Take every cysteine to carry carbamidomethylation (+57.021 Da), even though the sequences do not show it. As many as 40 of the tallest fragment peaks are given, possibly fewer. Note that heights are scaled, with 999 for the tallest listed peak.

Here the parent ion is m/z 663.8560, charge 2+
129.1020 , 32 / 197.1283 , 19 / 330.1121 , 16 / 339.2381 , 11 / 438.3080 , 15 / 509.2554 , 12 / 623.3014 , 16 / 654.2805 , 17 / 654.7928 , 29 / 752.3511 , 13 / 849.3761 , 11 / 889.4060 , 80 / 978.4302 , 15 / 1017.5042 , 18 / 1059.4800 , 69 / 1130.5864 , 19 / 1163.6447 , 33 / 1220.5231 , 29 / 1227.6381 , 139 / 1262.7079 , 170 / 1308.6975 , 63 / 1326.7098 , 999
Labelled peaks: 623.30 = y(5); 752.35 = y(6); 889.41 = y(7); 1017.50 = y(8); 509.26 = y(8)++; 1130.59 = y(9); 1227.64 = y(10); 197.13 = b(2); 438.31 = b(4); 129.10 = y(1)-H2O; 1163.64 = y(10)-CH4SO; 1326.71 = prec
Best match: VPLKHELEM[Oxidation]SK (prob. 99%)
Mods: oxidation on M9; Formula: C58H99N15O18S; Calculated monoisotopic mass: 1325.7013 Da; Error: -2.9 ppm; Share of listed intensity explained: 76%; Cleavages seen: 6 of 10; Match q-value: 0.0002; Precursor neutral mass: 1325.697 Da

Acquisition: Organism of origin: Mus musculus. Sample conditions: material: CD4+ effector T cells; extract: Strep-Tactin affinity purification of PD-1 complexes. Cleavage enzyme: trypsin. Recorded on Orbitrap Fusion Lumos. Fragments with a clear isotope pattern were recalculated as singly charged ions.